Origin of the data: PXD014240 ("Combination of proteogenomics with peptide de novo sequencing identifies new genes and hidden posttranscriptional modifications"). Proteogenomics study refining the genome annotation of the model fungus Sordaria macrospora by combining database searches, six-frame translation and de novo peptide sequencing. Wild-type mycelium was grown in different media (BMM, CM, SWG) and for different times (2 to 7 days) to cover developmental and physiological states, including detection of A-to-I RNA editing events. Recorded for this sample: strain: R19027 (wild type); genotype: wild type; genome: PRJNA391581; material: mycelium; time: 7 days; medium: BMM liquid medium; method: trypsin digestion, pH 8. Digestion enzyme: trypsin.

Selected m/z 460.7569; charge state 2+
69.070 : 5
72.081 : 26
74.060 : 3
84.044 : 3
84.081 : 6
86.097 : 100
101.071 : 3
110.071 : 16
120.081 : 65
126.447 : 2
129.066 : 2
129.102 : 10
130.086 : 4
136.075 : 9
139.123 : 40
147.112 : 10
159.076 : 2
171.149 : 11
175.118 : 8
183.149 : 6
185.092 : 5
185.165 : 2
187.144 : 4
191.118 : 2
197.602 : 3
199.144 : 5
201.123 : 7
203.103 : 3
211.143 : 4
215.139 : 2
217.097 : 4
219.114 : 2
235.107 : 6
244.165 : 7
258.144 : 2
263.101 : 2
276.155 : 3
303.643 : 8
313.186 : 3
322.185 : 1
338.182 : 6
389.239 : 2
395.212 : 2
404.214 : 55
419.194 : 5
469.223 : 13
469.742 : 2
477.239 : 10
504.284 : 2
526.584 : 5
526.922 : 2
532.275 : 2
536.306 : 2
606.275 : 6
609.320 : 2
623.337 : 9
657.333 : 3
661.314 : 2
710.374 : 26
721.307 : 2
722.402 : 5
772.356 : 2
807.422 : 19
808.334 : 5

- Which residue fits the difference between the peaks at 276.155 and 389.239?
  The gap amounts to 113.084; the matching residue is leucine or isoleucine (L/I) at residue mass 113.084.

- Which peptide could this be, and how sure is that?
  IPSSFLEK
Confidence in the match: confident

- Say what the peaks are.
  immonium E-H2O 84.044; immonium K-NH3 84.081; immonium L/I 86.097; immonium F 120.081; y1-H2O 129.102; y1-NH3 130.086; y1 147.112; a2 183.149; int(PS) 185.092; b2 211.143; int(SF-H2O) 217.097; int(SF) 235.107; y2-H2O 258.144; y2 276.155; y3 389.239; y7-H2O^2+ 395.212; y7^2+ 404.214; int(PSSF) 419.194; a5 504.284; b5 532.275; y4 536.306; y5 623.337; int(PSSFLE) 661.314; y6 710.374; y7 807.422

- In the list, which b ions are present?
  b2 and b5.

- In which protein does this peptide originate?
  Sulfatase-modifying factor enzyme domain-containing protein (SMACR_01803, A0A8S9A3S9), residues 513 to 520.

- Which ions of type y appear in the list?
  y1, y2, y3, y4, y5, y6 and y7.

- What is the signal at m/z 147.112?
  The peak at m/z 147.112 is y1: the last residue (K), charge 1+.